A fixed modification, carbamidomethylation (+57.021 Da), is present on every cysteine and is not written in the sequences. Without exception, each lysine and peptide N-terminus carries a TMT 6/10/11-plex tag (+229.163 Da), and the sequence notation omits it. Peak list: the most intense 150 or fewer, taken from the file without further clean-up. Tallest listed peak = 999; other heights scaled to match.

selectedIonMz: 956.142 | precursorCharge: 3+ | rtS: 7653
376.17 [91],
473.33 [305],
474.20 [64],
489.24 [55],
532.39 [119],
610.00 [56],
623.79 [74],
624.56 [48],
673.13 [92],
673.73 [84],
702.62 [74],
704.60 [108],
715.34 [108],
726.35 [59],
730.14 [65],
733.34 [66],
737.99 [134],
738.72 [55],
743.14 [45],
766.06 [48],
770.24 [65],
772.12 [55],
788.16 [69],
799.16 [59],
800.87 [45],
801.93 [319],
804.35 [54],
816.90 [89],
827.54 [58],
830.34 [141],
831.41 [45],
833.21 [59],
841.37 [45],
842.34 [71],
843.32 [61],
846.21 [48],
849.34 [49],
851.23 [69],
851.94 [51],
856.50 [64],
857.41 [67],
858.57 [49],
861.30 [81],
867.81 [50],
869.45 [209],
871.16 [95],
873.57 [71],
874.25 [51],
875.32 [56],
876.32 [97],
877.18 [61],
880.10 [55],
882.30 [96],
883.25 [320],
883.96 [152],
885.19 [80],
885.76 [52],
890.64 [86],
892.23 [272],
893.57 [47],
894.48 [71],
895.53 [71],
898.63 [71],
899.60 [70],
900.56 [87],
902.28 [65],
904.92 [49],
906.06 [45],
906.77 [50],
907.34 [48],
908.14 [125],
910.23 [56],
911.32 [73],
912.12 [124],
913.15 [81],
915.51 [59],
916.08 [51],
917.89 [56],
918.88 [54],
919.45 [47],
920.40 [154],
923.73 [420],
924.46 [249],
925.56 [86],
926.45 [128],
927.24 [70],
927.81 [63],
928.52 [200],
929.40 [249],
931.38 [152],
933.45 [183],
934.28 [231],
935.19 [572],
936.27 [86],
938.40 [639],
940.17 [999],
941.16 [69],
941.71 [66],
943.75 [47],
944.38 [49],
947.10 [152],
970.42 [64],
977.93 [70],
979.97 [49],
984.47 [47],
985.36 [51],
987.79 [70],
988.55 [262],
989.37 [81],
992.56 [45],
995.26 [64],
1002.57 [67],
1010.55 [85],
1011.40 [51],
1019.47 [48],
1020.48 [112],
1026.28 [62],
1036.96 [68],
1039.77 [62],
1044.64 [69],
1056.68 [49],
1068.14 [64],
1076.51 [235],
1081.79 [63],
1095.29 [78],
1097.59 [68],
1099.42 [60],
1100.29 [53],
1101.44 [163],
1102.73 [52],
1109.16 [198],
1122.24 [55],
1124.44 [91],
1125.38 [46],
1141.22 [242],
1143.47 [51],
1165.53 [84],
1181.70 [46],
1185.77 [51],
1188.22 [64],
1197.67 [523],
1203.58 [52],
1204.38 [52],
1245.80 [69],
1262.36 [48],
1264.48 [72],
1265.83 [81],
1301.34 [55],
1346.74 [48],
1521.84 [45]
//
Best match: M(ox)GCWSIEHVEQYLGTDELPK (prob. 99%)
Theoretical neutral mass: 2865.4083 Da | Protein match: E3 ubiquitin-protein ligase HECTD1 (Hectd1, Q69ZR2) | Position in protein: 1896-1915 | Stretches of unproven order: M1-V9
Assigned peaks:
- b13^2+, 940.17
- b18^2+, 1197.67
- b12^2+, 883.25
- b11^2+, 801.93
- y2, 473.33
- y7, 988.55
- b17^2+, 1141.22
- b16^2+, 1076.51
- y8, 1101.44
- y6, 931.38
- y5, 830.34
- b10^2+, 737.99
- y4, 715.34
- b9^2+, 673.13
- y1, 376.17
- y7 iso1, 989.37
- y9, 1264.48
- y2 iso1, 474.20
- y5 iso1, 831.41

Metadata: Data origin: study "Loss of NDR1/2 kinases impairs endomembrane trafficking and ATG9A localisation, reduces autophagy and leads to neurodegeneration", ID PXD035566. The material is from Mus musculus. Experimental condition: strain: C57BL/6J background; material: hippocampus; time: postnatal day 20; extract: total proteome (phospho-enrichment flow-through), high-pH reversed-phase fraction; tmt mix: 5 control and 5 Ndr1/2 double knockout hippocampi; fraction: high-pH fraction 4. Cleaved with trypsin. Instrument used: Orbitrap Eclipse. Fragmentation used: CID. Fragment m/z values are accurate only to about 0.5.